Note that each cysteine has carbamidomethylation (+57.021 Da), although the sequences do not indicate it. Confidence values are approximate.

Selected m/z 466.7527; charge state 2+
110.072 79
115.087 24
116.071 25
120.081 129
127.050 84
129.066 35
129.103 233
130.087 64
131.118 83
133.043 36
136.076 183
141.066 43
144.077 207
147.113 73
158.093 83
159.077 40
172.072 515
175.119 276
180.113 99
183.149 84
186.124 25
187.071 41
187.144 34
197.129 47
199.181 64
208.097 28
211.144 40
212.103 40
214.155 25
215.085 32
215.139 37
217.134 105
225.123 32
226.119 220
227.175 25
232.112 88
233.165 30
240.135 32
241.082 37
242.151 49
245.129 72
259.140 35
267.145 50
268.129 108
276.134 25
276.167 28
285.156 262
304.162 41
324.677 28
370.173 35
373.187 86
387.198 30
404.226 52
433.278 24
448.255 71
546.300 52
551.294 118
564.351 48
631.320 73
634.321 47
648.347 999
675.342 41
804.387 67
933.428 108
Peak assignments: Imm-F = 120.081; a2 = 144.077; y1-17 = 158.093; b2 = 172.072; y1 = 175.119; internal IP-28 = 183.149; internal IP = 211.144; internal PF-28 = 217.134; internal PF = 245.129; y2-17 = 259.140; b3-18 = 267.145; b3-17 = 268.129; internal FQ = 276.134; y2 = 276.167; b3 = 285.156; y5^2 = 324.677; internal PFQ = 373.187; y3-17 = 387.198; y3 = 404.226; y4 = 551.294; y5-17 = 631.320; y5 = 648.347
Best match: NGIPFQTR (near certain)
Chemical formula: C41H65N13O12; Calculated mass: 931.4876 Da; Intensity explained: 57%; Cleavages seen: 6 of 7; Taxon: Mus musculus
Likely also present: LQLLEEENKER, charge 3, m/z 467.59; its peaks: b2 = 242.151; y2 = 304.162; y4 = 546.300; y5 = 675.342; y6 = 804.387; y7 = 933.428

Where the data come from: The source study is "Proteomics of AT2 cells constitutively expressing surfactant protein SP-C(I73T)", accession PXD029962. Organism: Mus musculus. Sample details: strain: C57BL/6J; material: isolated lung alveolar type 2 cells; genotype: Sftpc I73T knock-in (I73T/CreERT). Protease used: trypsin. Recorded with HCD fragmentation (instrument: Q Exactive HF).